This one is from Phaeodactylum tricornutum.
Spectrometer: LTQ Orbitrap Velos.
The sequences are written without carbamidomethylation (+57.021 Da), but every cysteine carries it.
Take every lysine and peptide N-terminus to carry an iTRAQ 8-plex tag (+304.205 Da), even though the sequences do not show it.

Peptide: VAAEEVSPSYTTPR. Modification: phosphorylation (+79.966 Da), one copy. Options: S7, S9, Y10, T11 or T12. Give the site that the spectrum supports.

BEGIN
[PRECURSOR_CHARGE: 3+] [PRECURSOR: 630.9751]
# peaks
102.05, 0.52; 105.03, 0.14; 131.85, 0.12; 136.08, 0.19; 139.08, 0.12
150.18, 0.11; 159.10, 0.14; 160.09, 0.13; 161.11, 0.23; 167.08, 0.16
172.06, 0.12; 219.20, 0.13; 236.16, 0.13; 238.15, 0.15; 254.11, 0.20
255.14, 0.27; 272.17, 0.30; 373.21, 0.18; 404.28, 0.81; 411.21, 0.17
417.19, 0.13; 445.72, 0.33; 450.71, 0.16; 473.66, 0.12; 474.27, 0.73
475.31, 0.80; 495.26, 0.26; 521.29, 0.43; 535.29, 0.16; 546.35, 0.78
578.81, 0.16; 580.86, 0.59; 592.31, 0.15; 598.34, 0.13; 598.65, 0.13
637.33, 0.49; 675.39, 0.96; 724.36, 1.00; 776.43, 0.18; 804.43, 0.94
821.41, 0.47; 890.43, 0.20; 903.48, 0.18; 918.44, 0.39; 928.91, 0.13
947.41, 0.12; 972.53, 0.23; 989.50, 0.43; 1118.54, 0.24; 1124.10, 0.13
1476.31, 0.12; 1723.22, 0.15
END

Agreement with y7(2+) at 411.21, y6 at 724.36 and y7 at 821.41 is found for S7 but not for S9. The ions y5 at 637.33, y6 at 724.36 and y7 at 821.41 fit S7 and not Y10. y4 at 474.27, y5 at 637.33 and y6 at 724.36 can be explained by S7 but not by T11. Assigned site S7: VAAEEVS[+79.9663]PSYTTPR.

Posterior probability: 0.99
Explained peaks: E immonium (102.05), Y immonium (136.08), y2-NH3 (255.14), y2 (272.17), y3 (373.21), b1 (404.28), y7(2+) (411.21), y8-H3PO4(2+) (445.72), y4 (474.27), b2 (475.31), y9-H3PO4(2+) (495.26), b3 (546.35), y5 (637.33), b4 (675.39), y6 (724.36), a5 (776.43), b5 (804.43), y7 (821.41), y8-H3PO4 (890.43), b6 (903.48), b7-H3PO4 (972.53), y9-H3PO4 (989.50), y10-H3PO4 (1118.54)